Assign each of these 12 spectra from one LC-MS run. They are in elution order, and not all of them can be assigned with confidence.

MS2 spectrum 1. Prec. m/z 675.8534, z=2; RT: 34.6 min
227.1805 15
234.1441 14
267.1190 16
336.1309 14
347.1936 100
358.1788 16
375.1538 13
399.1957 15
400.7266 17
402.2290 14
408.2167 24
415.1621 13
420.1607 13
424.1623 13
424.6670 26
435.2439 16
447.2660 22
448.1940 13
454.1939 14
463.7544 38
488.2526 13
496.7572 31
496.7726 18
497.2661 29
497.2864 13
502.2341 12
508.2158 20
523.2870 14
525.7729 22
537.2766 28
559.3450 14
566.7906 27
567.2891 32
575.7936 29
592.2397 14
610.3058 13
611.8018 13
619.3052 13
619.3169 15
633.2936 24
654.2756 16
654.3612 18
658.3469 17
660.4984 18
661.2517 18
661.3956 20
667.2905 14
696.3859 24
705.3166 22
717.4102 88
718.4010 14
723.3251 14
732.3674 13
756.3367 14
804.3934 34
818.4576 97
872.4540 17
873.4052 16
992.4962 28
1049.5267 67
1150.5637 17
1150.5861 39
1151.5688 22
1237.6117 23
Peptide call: LSTGC(+71.04)TGTLVAEK [almost certain]
Bond coverage: 8 of 12
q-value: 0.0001
Neutral mass: 1349.692 Da
Annotated peaks: 347.1936 y3, 400.7266 y8-H2O^2, 488.2526 y9-NH3^2, 496.7572 y9^2, 559.3450 y5, 566.7906 y11-H2O^2, 567.2891 y11-NH3^2, 575.7936 y11^2, 610.3058 y12-H2O^2, 619.3052 y12^2, 717.4102 y7, 818.4576 y8, 992.4962 y9, 1049.5267 y10, 1150.5861 y11, 1237.6117 y12

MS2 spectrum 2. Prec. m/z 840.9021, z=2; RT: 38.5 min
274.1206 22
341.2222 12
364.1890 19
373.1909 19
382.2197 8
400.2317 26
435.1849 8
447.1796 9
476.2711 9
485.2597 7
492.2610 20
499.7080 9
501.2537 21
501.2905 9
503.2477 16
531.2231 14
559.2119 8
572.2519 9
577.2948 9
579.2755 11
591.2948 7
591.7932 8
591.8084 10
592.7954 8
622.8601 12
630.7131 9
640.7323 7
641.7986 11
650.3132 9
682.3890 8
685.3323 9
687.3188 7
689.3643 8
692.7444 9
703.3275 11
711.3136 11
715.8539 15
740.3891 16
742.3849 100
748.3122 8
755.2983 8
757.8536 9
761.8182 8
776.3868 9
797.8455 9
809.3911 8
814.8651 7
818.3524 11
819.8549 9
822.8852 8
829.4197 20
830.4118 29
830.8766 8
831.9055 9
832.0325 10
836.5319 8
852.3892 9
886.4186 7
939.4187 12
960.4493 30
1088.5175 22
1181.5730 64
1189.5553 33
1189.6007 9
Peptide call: SYLQTQMSPGSTPQR [almost certain]
Bond coverage: 8 of 14
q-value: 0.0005
Neutral mass: 1679.790 Da
Annotated peaks: 364.1890 b3, 382.2197 y3-H2O, 400.2317 y3, 650.3132 y12-H2O^2, 703.3275 b6-H2O, 715.8539 y13^2, 742.3849 y7, 829.4197 y8, 831.9055 prec-H2O^2, 852.3892 b7, 939.4187 b8, 960.4493 y9, 1088.5175 y10, 1189.5553 y11

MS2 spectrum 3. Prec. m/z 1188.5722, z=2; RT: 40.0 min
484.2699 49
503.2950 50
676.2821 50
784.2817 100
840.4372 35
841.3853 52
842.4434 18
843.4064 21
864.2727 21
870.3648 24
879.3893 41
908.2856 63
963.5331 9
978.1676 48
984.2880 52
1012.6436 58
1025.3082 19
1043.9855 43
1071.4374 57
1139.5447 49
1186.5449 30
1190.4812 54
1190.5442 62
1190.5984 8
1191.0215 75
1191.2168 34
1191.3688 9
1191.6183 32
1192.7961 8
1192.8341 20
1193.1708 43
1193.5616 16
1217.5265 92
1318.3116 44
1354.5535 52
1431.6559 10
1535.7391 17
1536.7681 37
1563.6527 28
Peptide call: MVRPNQDGTLIASC(+71.04)SNDQTVR [about even]
Neutral mass: 2375.130 Da
Annotated peaks: 484.2699 b4, 503.2950 y4, 841.3853 b7, 1535.7391 y14

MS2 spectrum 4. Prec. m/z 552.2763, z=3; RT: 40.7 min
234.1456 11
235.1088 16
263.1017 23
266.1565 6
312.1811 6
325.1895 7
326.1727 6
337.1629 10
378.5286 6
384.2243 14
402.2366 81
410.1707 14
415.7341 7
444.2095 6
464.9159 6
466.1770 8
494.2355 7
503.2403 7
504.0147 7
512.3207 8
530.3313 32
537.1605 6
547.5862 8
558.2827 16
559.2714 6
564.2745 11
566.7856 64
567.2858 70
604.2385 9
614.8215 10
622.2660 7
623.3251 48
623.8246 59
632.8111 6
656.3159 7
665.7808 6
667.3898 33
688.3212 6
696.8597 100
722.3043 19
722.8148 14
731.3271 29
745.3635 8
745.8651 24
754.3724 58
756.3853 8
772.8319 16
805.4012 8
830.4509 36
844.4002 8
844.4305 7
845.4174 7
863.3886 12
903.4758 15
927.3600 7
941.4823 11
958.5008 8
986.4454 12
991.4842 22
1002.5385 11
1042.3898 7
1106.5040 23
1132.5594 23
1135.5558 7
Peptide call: FDFLC(+71.04)QYHKPASK [almost certain]
Bond coverage: 10 of 12
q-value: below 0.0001
Neutral mass: 1653.807 Da
Annotated peaks: 234.1456 y2, 235.1088 a2, 263.1017 b2, 325.1895 y6-H2O^2, 384.2243 y4-H2O, 402.2366 y4, 410.1707 b3, 415.7341 y7^2, 466.1770 int(C(+71.04)QY), 512.3207 y5-H2O, 530.3313 y5, 566.7856 y9^2, 567.2858 y9^2 iso1, 623.3251 y10^2, 623.8246 y10^2 iso1, 667.3898 y6, 696.8597 y11^2, 745.3635 y12-H2O^2, 745.8651 y12-NH3^2, 754.3724 y12^2, 830.4509 y7, 941.4823 y8-NH3, 958.5008 y8, 1132.5594 y9

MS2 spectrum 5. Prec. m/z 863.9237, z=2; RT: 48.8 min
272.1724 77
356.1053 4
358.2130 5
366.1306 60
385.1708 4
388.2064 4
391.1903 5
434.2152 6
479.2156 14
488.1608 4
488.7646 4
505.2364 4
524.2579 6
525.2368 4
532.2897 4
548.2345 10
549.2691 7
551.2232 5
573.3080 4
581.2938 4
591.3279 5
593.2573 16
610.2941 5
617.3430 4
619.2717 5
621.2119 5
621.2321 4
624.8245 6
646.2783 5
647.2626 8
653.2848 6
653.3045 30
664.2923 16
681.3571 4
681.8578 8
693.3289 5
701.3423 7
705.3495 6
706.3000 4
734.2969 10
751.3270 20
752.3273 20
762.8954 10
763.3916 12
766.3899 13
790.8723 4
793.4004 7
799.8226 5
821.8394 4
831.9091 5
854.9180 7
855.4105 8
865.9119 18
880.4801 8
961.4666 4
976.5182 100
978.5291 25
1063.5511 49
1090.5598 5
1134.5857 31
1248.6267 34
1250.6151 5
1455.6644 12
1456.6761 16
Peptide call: SDYINASPIIEHDPR [almost certain]
Bond coverage: 10 of 14
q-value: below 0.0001
Neutral mass: 1725.833 Da
Annotated peaks: 272.1724 y2, 366.1306 b3, 479.2156 b4, 488.7646 y8^2, 524.2579 y4, 532.2897 y9^2, 593.2573 b5, 624.8245 y11^2, 646.2783 b6-H2O, 647.2626 b6-NH3, 653.3045 y5, 664.2923 b6, 681.3571 y12^2, 734.2969 b7-NH3, 751.3270 b7, 762.8954 y13^2, 763.3916 y13^2 iso1, 766.3899 y6, 854.9180 prec-H2O^2, 855.4105 prec-NH3^2, 961.4666 b9, 976.5182 y8, 1063.5511 y9, 1134.5857 y10, 1248.6267 y11, 1455.6644 b13, 1456.6761 b13 iso1

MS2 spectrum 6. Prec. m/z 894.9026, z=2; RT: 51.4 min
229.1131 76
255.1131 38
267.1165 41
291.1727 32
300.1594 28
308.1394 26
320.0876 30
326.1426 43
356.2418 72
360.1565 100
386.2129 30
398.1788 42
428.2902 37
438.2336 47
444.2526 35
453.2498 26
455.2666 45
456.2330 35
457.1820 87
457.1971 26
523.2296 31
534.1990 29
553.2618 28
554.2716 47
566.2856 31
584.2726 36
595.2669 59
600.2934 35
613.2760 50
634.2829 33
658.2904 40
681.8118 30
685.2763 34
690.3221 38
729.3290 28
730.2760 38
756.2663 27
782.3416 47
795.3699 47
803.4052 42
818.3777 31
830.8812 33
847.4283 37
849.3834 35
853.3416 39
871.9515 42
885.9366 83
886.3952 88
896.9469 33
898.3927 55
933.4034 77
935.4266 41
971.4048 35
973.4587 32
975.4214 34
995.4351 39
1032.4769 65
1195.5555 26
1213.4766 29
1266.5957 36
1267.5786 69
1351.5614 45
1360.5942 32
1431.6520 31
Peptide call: EVMYAYVDQHDFSGK [highly likely]
Bond coverage: 9 of 14
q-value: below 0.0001
Neutral mass: 1787.791 Da
Annotated peaks: 360.1565 b3, 438.2336 y4, 523.2296 b4, 553.2618 y5, 690.3221 y6, 818.3777 y7, 886.3952 prec-NH3^2, 933.4034 y8, 971.4048 b8, 1032.4769 y9, 1195.5555 y10, 1266.5957 y11, 1351.5614 b11

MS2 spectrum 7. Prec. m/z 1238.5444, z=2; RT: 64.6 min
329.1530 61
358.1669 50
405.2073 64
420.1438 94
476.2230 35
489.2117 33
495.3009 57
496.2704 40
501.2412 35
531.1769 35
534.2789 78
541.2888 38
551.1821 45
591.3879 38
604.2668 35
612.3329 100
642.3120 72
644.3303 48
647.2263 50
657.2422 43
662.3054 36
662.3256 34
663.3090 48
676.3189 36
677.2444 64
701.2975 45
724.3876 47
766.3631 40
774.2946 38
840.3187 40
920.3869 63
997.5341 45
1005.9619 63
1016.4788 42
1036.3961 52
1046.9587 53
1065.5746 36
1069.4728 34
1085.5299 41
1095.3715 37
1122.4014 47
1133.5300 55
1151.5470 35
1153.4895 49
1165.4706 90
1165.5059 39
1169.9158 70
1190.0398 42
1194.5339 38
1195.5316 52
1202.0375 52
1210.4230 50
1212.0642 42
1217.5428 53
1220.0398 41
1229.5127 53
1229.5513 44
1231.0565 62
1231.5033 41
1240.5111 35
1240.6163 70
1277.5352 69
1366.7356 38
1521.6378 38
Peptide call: VAIQEAEDVDELEDEEEGAETR [highly likely]
Bond coverage: 8 of 21
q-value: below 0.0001
Neutral mass: 2475.074 Da
Annotated peaks: 405.2073 y3, 541.2888 b5, 612.3329 b6, 662.3054 y6, 920.3869 y8, 1153.4895 y20^2, 1229.5513 prec-H2O^2, 1277.5352 y11, 1521.6378 y13

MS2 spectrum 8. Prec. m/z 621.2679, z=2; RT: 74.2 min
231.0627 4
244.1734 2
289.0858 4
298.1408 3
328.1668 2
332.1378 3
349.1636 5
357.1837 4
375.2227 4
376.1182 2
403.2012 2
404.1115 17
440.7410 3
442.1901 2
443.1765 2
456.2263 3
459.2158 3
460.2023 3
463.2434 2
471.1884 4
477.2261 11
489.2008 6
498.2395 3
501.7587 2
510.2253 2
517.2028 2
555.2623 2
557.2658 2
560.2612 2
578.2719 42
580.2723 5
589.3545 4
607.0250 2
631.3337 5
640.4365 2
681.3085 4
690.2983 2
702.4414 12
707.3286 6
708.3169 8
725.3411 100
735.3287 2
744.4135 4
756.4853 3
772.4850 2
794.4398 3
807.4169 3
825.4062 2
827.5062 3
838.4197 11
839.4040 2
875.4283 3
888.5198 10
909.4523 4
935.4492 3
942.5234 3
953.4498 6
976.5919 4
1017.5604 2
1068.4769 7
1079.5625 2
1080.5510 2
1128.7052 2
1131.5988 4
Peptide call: (+42.01)-MDDIFTQC(+71.04)R [almost certain]
Bond coverage: 7 of 8
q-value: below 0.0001
Neutral mass: 1240.521 Da
Annotated peaks: 231.0627 int(DD), 289.0858 b2, 332.1378 y2-NH3, 349.1636 y2, 376.1182 a3, 404.1115 b3, 459.2158 y3-H2O, 460.2023 y3-NH3, 477.2261 y3, 489.2008 a4, 517.2028 b4, 560.2612 y4-H2O, 578.2719 y4, 707.3286 y5-H2O, 708.3169 y5-NH3, 725.3411 y5, 838.4197 y6, 935.4492 y7-H2O, 953.4498 y7, 1068.4769 y8

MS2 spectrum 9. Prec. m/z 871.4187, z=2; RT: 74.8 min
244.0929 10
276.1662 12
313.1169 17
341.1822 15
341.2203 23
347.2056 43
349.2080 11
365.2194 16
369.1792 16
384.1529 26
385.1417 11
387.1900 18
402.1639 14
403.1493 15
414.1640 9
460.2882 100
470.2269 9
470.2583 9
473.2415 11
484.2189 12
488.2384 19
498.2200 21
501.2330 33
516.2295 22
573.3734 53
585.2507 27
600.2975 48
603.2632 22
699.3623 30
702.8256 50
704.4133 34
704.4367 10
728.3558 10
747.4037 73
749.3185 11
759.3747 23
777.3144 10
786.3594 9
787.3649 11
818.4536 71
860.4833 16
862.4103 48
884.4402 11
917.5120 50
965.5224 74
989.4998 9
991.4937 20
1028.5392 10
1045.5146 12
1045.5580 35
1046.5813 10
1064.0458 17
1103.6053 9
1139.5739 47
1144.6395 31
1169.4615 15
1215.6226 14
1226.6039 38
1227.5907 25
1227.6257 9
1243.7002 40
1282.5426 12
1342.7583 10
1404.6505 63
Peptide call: LGTDESC(+71.04)FNMILATR [almost certain]
Bond coverage: 11 of 14
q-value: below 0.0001
Neutral mass: 1740.823 Da
Annotated peaks: 276.1662 y2, 347.2056 y3, 369.1792 b4-H2O, 387.1900 b4, 403.1493 int(GTDE), 460.2882 y4, 488.2384 a5, 498.2200 b5-H2O, 516.2295 b5, 573.3734 y5, 585.2507 b6-H2O, 603.2632 b6, 704.4133 y6, 749.3185 a7, 777.3144 b7, 786.3594 y13^2, 818.4536 y7, 862.4103 prec-H2O^2, 965.5224 y8, 1139.5739 y9, 1169.4615 b10, 1226.6039 y10, 1282.5426 b11

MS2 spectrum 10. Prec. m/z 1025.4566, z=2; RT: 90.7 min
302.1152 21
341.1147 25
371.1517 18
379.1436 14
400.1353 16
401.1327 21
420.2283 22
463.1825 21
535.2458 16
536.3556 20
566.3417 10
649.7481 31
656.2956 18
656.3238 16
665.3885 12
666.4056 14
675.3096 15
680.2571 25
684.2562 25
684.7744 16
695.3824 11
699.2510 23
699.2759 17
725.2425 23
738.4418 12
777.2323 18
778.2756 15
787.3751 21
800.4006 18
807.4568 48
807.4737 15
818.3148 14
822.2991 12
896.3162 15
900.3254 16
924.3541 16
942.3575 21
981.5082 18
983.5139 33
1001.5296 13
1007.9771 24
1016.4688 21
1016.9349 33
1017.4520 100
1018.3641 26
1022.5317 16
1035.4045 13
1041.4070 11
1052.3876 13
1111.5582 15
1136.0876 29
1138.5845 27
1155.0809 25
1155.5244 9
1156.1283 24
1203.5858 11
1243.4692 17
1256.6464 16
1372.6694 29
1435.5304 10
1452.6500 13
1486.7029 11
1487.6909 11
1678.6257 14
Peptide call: QNC(+71.04)FDDFQC(+71.04)AAEYLIK [highly likely]
Bond coverage: 6 of 15
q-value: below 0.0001
Neutral mass: 2048.899 Da
Annotated peaks: 400.1353 b3-NH3, 536.3556 y4, 665.3885 y5, 807.4568 y7, 981.5082 y8, 1016.4688 prec-H2O^2, 1016.9349 prec-NH3^2, 1052.3876 b8-NH3, 1243.4692 b9, 1256.6464 y10, 1486.7029 y12

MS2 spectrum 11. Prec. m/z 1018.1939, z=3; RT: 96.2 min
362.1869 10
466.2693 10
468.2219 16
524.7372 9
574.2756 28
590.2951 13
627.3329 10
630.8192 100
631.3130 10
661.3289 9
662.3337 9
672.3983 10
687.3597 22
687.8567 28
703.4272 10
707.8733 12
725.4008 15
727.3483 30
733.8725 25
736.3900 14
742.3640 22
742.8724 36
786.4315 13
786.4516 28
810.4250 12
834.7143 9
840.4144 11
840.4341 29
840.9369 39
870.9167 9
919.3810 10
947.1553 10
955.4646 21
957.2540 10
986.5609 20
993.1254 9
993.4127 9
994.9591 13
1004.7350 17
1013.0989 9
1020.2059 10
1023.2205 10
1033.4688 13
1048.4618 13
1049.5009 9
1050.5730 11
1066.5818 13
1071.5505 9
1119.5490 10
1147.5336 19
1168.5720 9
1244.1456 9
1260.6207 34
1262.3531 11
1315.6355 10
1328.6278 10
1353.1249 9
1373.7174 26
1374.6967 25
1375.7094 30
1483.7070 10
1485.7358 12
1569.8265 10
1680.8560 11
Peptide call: NHSEPQAGVNLLLSSLIPEWQSC(+71.04)FRR [about even]
Neutral mass: 3051.560 Da
Annotated peaks: 574.2756 b11^2, 630.8192 b12^2, 687.3597 b13^2, 687.8567 b13^2 iso1, 840.4144 y13^2, 1119.5490 a11, 1147.5336 b11, 1260.6207 b12, 1373.7174 b13

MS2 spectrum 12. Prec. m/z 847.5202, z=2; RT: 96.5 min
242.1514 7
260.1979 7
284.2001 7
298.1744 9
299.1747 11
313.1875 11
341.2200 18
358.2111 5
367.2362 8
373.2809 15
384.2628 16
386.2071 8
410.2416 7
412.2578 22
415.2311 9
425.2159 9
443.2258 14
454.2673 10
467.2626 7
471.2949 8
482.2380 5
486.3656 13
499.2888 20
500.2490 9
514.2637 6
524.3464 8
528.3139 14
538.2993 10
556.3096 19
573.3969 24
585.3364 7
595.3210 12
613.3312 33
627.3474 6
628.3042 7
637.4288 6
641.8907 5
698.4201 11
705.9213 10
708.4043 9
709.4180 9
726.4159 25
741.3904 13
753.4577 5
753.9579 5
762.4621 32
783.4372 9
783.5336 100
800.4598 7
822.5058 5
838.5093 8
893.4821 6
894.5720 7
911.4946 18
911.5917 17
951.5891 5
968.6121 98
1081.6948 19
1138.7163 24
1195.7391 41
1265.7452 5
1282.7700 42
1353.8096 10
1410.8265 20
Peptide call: AVIQVSQIVARGLIAR [highly likely]
Bond coverage: 4 of 15
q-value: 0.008
Neutral mass: 1693.026 Da
Annotated peaks: 284.2001 b3, 412.2578 b4, 641.8907 y12^2, 705.9213 y13^2, 708.4043 b7-H2O, 726.4159 b7, 753.4577 y14-H2O^2, 753.9579 y14-NH3^2, 762.4621 y14^2, 838.5093 prec-H2O^2, 951.5891 y9-NH3, 968.6121 y9, 1265.7452 y12-NH3, 1282.7700 y12, 1410.8265 y13

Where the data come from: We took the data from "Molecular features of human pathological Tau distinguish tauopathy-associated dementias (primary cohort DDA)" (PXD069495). Biological source: Homo sapiens. Conditions of this sample: material: cerebral cortex; clinical group: Alzheimer disease; extract: sarkosyl-insoluble fraction. Digestion enzyme: trypsin. These spectra were measured on timsTOF Pro.